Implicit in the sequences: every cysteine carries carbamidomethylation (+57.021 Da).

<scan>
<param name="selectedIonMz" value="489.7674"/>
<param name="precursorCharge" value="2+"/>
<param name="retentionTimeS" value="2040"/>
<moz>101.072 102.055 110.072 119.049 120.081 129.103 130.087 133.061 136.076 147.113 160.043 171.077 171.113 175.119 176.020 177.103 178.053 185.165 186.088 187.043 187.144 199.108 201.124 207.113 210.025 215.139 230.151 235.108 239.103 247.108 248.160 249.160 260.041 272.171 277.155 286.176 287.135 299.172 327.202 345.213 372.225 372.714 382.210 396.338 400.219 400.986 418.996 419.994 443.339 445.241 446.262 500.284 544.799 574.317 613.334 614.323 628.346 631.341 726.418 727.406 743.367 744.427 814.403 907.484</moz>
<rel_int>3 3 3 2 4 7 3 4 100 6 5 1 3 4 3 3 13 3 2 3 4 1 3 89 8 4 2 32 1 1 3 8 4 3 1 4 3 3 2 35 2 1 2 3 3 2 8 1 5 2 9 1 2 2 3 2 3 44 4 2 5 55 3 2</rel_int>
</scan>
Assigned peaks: 147.11 is y1+ +K, 248.16 is y2+ +T, 345.21 is y3+ +P, 446.26 is y4+ +T, 574.32 is y5+ +Q, 631.34 is y6+ +G, 744.43 is y7+ +L, 372.71 is y7++, 907.48 is y8+ +Y, 235.11 is b2+ +AY, 129.10 is y1-H2O+, 130.09 is y1-NH3+, 230.15 is y2-H2O+, 327.20 is y3-H2O+, 613.33 is y6-H2O+, 726.42 is y7-H2O+, 445.24 is y8-H2O++, 814.40 is b8-H2O+, 207.11 is a2+, 171.11 is int(LG), 186.09 is int(GQ), 199.11 is int(TP), 249.16 is int(YL-CO), 277.16 is int(YL), 287.14 is int(GQT), 299.17 is int(LGQ), 400.22 is int(LGQT), 101.07 is imm(Q), 136.08 is imm(Y)
Proposed peptides:
1. AYLGQTPTK [99%]
Molecular formula: C44H71N11O14
Monoisotopic mass: 977.5182 Da
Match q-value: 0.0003
Neutral mass: 977.520 Da
Order not shown by the fragments: none

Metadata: The analysed material came from Rosa x damascena. Proteomic profiling of exosomes derived from Rosa damascena stem cells. Exosome proteins were separated by SDS-PAGE and the gel was cut into molecular-weight fractions that were digested and analysed by LC-MS/MS. Proteins lysed in SDS buffer by boiling, quantified by BCA, 20 µg separated by 12% SDS-PAGE, gel sliced into molecular-weight fractions, reduced, alkylated, in-gel trypsin digested, peptides extracted; LC-MS/MS on Q Exactive. Experimental condition: material: stem cell-derived exosome; extract: SDS-PAGE in-gel tryptic digest. Protease for the digest: trypsin. What were the spectra measured on? Q Exactive.